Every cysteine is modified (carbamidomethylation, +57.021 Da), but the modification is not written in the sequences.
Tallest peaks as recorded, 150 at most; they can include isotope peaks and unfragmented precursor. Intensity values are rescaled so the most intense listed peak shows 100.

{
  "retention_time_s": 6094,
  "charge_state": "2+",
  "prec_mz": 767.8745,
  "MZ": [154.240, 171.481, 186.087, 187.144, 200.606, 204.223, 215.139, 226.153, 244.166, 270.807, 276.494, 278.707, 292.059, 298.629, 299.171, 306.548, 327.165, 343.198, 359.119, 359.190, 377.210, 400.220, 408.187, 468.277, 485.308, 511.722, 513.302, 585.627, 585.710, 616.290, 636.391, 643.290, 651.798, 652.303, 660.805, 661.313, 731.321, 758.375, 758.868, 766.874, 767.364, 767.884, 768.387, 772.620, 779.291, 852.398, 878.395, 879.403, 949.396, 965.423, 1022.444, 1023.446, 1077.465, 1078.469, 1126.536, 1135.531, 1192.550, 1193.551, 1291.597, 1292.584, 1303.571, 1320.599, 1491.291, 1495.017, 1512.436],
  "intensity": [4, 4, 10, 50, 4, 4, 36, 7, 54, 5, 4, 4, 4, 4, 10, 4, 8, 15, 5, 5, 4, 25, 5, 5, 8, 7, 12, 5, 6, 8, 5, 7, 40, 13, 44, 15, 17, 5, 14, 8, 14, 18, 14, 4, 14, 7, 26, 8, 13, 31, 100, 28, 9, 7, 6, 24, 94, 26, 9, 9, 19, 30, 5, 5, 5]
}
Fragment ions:
ion	m/z
y_2	244.166
y_3	359.190
y_5	616.290
y_6	731.321
y_7	878.395
y_8	965.423
y_9	1022.444
y_9^2	511.722
y_10	1135.531
y_11	1192.550
y_12	1320.599
y_12^2	660.805
b_2	215.139
b_3	343.198
b_4	400.220
b_5	513.302
y_2-H2O	226.153
y_12-NH3	1303.571
y_12-H2O^2	651.798
a_2	187.144
a_5	485.308
prec-H2O^2	758.868
internal QG	186.087
internal LQG	299.171
y_12-H2O^2 iso1	652.303
y_7 iso1	879.403
y_9 iso1	1023.446
y_11 iso1	1193.551
Hits:
1. TLQGLGSFDQEDPK - 99%
Modified residues: none
Theoretical neutral mass: 1533.7311 Da
Matched intensity: 74%
Backbone bonds with an ion: 10 of 13
Source protein: Acetolactate synthase catalytic subunit, mitochondrial (ILV2, P07342)
Protein's organism: Saccharomyces cerevisiae
Precursor neutral mass: 1533.734 Da

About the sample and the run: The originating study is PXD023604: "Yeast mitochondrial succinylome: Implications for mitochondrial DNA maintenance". The sample was taken from Saccharomyces cerevisiae. Sample details: material: mitochondria (mitoplasts); genotype: wild type; extract: anti-succinyllysine enrichment. The protease used was trypsin. Instrument: LTQ Orbitrap Elite, HCD.